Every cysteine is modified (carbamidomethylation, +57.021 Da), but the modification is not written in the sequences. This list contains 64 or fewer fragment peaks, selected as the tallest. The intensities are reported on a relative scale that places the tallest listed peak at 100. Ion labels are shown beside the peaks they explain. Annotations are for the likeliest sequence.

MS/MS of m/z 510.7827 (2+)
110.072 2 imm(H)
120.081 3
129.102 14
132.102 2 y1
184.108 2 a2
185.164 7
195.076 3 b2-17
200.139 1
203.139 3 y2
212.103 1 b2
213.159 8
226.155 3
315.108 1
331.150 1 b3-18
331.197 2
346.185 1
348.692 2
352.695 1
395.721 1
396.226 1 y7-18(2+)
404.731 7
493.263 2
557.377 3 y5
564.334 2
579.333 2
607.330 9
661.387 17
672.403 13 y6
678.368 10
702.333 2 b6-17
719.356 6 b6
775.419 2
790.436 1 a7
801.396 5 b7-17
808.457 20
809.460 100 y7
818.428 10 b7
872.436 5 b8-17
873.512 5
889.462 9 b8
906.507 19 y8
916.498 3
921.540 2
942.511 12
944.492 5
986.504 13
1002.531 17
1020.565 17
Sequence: NPHDRVVAL
How sure: high
Mods: none
Error: -0.4 ppm
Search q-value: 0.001
Protein match: Probable E3 ubiquitin-protein ligase HERC1 (HERC1, Q15751)
Neutral mass: 1019.551 Da
Order taken from the database: R5-V6
Probable second peptide in the scan: VLFPSTTKK, 2+, precursor 510.81. Ions: 213.159 [b2], 564.334 [y5], 661.387 [y6], 808.457 [y7], 921.540 [y8]

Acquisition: Taxon: Homo sapiens. A protease was not used on the sample before the peptides were measured. The peptides were measured on Orbitrap Fusion Lumos.